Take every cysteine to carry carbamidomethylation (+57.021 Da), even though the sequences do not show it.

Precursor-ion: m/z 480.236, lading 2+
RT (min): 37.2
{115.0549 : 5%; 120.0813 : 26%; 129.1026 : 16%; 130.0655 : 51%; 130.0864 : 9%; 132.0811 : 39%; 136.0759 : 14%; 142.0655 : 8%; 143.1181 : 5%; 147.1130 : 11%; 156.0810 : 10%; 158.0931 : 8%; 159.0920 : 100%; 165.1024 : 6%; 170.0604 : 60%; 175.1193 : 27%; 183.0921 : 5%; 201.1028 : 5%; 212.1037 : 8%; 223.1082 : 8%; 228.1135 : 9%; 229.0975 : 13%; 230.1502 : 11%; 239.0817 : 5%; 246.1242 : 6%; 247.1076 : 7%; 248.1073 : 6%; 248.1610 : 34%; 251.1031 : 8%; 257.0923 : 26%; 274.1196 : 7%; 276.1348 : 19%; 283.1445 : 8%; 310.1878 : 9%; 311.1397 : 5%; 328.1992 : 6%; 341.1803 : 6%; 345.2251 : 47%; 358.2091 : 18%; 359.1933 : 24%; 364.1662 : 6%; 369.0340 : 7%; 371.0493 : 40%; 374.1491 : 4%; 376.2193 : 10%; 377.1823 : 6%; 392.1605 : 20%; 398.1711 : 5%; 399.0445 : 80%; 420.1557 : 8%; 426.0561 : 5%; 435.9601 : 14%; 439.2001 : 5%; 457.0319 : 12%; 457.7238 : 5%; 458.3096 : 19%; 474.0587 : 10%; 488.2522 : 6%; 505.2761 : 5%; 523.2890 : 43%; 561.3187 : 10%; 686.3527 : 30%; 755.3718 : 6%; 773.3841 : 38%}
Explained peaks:
ion	m/z
y1 +K	147.1130
y2 +T	248.1610
y3 +Q	376.2193
y4 +F	523.2890
y5 +Y	686.3527
y6 +S	773.3841
b2 +WS	274.1196
y1-H2O	129.1026
y1-NH3	130.0864
y2-H2O	230.1502
y3-H2O	358.2091
y3-NH3	359.1933
y4-H2O	505.2761
y6-H2O	755.3718
a2	246.1242
internal FQT	377.1823
internal SYF	398.1711
internal YFQ	439.2001
immonium F	120.0813
immonium Y	136.0759
immonium W	159.0920
Best hit: WSYFQTK (confident, 99%)
Theoretical neutral mass: 958.4549 Da
Backbone bonds with an ion: 6 of 6
Organism: Homo sapiens
Precursor neutral mass: 958.457 Da
Residues whose order the peaks leave open: none

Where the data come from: Origin (species): Homo sapiens. How were the ions fragmented? By HCD.